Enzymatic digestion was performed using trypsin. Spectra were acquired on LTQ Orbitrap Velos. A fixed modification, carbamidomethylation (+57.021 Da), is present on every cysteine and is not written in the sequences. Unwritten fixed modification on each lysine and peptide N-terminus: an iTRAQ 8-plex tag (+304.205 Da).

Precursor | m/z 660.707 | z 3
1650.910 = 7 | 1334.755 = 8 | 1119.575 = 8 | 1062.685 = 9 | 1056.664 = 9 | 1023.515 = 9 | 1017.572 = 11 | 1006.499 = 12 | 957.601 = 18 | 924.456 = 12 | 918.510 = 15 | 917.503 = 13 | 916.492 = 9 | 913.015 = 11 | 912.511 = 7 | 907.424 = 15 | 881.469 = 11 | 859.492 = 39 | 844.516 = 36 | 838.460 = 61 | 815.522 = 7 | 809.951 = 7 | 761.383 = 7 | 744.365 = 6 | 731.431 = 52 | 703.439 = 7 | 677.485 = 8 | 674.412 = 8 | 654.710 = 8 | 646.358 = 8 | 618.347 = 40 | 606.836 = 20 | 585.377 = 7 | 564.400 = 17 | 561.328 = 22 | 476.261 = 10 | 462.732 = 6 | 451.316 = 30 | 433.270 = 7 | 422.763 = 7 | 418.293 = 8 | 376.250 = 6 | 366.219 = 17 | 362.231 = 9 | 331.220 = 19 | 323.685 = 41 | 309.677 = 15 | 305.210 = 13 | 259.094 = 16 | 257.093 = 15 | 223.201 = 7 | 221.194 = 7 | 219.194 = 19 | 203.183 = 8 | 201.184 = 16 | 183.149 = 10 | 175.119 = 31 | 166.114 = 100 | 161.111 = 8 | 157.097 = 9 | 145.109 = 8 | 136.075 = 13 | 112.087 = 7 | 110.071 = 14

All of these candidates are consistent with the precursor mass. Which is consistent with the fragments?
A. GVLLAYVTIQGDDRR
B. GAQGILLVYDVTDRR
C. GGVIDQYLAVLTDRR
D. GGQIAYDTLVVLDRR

B. Matching b and y ions: 5 for A, 19 for B, 5 for C and 6 for D.

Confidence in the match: high
Assigned peaks: y1 = 175.119, y2 = 331.220, y2++ = 166.114, y5 = 646.358, y5++ = 323.685, y6 = 761.383, y7 = 924.456, y7++ = 462.732, y8 = 1023.515, y14++ = 809.951, b1 = 362.231, b2 = 433.270, b3 = 561.328, b4 = 618.347, b5 = 731.431, b6 = 844.516, b7 = 957.601, b8 = 1056.664, b10 = 1334.755, y6-NH3 = 744.365, y7-NH3 = 907.424, y8-NH3 = 1006.499, y9-NH3 = 1119.575, a5 = 703.439, precursor-H2O+++ = 654.710, imm R-NH3 = 112.087, imm Y = 136.075, tag ion = 305.210